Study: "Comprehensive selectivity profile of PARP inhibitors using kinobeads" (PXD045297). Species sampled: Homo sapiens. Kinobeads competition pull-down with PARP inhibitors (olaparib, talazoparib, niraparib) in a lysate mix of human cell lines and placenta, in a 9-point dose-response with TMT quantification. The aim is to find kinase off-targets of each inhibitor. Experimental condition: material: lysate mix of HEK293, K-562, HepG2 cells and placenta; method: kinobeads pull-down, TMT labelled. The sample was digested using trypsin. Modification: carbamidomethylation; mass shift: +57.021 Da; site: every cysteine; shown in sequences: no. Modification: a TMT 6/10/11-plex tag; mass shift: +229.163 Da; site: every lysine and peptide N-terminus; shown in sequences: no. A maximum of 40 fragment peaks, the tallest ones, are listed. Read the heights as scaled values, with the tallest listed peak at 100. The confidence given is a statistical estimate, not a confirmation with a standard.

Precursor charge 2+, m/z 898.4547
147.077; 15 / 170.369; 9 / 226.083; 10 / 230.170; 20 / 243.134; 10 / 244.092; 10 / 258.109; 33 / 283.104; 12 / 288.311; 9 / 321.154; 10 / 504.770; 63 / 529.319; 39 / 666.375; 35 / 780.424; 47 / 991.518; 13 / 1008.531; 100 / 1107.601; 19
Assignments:
ion	m/z
y1+ +Q	147.077
b3+ +LGE	529.319
b4+ +H	666.375
b5+ +N	780.424
b7+ +ID	1008.531
b7++	504.770
b8+ +V	1107.601
y2-H2O+	258.109
int(NE-H2O)	226.083
int(LE)	243.134
int(NE)	244.092
intact tag	230.170
Likeliest peptide: LGEHNIDVLEGNEQ, good, 90%
PTMs: only the fixed ones | Theoretical neutral mass: 1794.8951 Da | Share of listed intensity explained: 89% | Backbone bonds with an ion: 6 of 13 | Taxon: Sus scrofa | Observed mass: 1794.895 Da | Cleavage: one end was not made by the enzyme | Residues the ladder does not order: L1-E3, I6-D7, L9-E13